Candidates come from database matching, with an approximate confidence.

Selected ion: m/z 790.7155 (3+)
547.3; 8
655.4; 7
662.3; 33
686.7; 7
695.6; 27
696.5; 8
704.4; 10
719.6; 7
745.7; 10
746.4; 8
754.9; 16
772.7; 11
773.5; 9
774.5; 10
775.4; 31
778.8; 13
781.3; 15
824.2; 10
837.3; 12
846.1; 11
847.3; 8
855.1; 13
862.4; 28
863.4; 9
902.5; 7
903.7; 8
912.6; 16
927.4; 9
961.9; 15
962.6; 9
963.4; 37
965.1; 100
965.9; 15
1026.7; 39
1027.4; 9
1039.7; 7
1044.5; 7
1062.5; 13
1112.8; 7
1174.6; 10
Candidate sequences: {"GGDNKTDLGSVYTVTSLDVEN[Deamidated]GK": "85%", "something else": "15%"}
Modified residues: deamidation on N21; Calculated monoisotopic mass: 2369.1234 Da; Error: +0.5 ppm; Bonds covered: 9 of 22; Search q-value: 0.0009; Measured neutral mass: 2369.125 Da
Peak identities: b(20)++ at 1026.7 | y(9)+ at 963.4 | y(6)+ at 662.3 | y(7)+ at 775.4 | y(8)+ at 862.4 | b(14)-H2O++ at 695.6 | b(18)++ at 912.6 | b(15)++ at 754.9 | b(19)++ at 961.9 | y(10)+ at 1062.5 | b(17)++ at 855.1 | b(17)-H2O++ at 846.1 | b(14)++ or y(13)-H2O++ at 704.4 | b(10)-H2O+ at 927.4 | y(8)+ 13C at 863.4 | y(5)+ at 547.3 | b(22)++ at 1112.8

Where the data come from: Species listed for the study: Bathymodiolus thermophilus and Bathymodiolus azoricus. Sample conditions: material: gill tissue. Proteins were subjected to digestion with trypsin. MS2 resolution: low (0.5 m/z tolerance).